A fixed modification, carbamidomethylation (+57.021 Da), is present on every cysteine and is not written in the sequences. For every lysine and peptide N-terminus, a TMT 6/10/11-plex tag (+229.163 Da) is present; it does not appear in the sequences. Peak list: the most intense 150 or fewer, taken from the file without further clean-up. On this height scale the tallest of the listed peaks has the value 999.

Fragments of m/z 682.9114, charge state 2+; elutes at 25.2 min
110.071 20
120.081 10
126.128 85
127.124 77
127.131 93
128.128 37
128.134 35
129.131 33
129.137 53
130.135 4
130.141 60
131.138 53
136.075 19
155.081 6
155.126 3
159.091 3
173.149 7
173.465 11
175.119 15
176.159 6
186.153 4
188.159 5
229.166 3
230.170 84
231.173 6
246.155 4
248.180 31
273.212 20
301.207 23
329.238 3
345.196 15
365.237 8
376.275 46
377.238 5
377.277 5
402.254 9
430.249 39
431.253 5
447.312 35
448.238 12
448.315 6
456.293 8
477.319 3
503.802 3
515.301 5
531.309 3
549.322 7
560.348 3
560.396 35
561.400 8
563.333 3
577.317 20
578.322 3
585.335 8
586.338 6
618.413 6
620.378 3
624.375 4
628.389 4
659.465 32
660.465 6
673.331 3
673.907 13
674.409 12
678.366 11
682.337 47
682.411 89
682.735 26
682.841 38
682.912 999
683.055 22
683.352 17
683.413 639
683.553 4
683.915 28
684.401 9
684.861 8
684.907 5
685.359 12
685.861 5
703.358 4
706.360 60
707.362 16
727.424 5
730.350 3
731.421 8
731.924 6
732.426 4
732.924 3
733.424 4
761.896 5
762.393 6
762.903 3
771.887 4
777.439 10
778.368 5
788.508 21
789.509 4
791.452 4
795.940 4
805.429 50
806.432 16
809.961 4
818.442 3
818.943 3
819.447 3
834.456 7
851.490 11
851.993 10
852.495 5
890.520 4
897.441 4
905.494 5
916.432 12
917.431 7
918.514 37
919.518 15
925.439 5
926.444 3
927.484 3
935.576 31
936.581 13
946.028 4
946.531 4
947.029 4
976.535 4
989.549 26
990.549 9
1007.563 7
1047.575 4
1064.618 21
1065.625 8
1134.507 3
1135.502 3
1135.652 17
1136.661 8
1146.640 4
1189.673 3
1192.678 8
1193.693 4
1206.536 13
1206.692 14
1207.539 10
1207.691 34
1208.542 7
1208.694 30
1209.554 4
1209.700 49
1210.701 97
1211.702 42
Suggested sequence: AEFEVLAK
Posterior probability: 99%
Elemental formula: C58[13C]8H107N11[15N]2O17 | Bond coverage: 7 of 7 | Protein match: Oxidoreductase-like protein (CTHT_0032080, G0S4Y2) | Location: 728-735 | Precursor neutral mass: 1363.808 Da
Peak assignments:
* 376.275 = y1
* 447.312 = y2
* 560.396 = y3
* 659.465 = y4
* 788.508 = y5
* 935.576 = y6
* 1064.618 = y7
* 301.207 = b1
* 430.249 = b2
* 577.317 = b3
* 706.360 = b4
* 805.429 = b5
* 918.514 = b6
* 989.549 = b7
* 273.212 = a1
* 402.254 = a2
* 549.322 = a3
* 678.366 = a4
* 777.439 = a5
* 890.520 = a6
* 673.907 = precursor-H2O^2+
* 682.912 = precursor^2+
* 120.081 = imm. F
* 230.170 = whole tag
* 126.128 = tag reporter
* 127.124 = tag reporter
* 127.131 = tag reporter
* 128.128 = tag reporter
* 128.134 = tag reporter
* 129.131 = tag reporter
* 129.137 = tag reporter
* 130.135 = tag reporter
* 130.141 = tag reporter
* 131.138 = tag reporter
* 231.173 = whole tag 13C
* 377.277 = y1 13C
* 431.253 = b2 13C
* 448.315 = y2 13C
* 561.400 = y3 13C
* 578.322 = b3 13C
* 660.465 = y4 13C
* 674.409 = precursor-H2O^2+ 13C
* 683.413 = precursor^2+ 13C
* 683.915 = precursor^2+ 13C2
* 707.362 = b4 13C
* 789.509 = y5 13C
* 806.432 = b5 13C
* 919.518 = b6 13C
* 936.581 = y6 13C
* 990.549 = b7 13C
* 1065.625 = y7 13C

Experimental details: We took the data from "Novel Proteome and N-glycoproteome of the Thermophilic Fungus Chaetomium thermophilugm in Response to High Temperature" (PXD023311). Species sampled: Thermochaetoides thermophila. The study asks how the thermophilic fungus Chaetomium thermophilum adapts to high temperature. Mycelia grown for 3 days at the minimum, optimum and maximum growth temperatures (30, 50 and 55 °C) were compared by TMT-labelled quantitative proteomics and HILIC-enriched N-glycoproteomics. The sample: strain: CGMCC 3.17990; material: mycelium; medium: CCM medium; time: 3 days growth; temperature: 30, 50 and 55 °C mixed in one TMT set; fraction: 18. The digesting enzyme was trypsin. Mass spectrometer Q Exactive Plus, fragmentation HCD.